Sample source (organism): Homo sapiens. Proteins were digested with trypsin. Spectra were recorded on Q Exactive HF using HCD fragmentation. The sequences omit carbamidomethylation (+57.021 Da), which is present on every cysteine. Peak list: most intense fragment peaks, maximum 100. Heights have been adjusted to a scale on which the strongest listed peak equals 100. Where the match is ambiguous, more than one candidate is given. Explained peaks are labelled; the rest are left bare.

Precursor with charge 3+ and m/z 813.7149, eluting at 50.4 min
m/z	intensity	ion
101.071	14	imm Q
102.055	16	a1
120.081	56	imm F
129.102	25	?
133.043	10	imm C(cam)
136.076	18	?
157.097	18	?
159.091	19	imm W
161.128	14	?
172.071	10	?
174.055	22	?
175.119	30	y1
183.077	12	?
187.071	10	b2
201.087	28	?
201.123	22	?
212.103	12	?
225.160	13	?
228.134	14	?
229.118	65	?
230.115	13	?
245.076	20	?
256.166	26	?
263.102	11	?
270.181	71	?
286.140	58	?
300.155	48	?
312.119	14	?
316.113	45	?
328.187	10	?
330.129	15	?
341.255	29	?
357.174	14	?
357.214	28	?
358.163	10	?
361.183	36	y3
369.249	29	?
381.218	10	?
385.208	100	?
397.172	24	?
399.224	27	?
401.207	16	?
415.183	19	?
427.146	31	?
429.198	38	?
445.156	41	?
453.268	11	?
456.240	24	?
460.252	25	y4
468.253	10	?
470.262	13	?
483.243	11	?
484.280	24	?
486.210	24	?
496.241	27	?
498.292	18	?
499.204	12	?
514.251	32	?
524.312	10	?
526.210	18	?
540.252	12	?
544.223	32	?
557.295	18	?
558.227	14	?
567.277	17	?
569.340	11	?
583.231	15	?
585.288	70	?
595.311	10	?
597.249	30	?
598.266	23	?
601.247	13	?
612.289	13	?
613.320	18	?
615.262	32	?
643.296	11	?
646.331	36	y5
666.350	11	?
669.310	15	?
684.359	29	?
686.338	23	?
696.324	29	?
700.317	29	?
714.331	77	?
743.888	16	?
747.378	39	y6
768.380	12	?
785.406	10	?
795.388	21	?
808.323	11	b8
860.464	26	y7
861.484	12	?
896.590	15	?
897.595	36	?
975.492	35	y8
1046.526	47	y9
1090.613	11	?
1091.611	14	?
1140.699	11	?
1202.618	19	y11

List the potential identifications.
EGFCSAGVQTEAGVADLTWVGER (high, 99%)

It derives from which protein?
Methylosome protein WDR77 (WDR77, Q9BQA1), residues 70 to 92.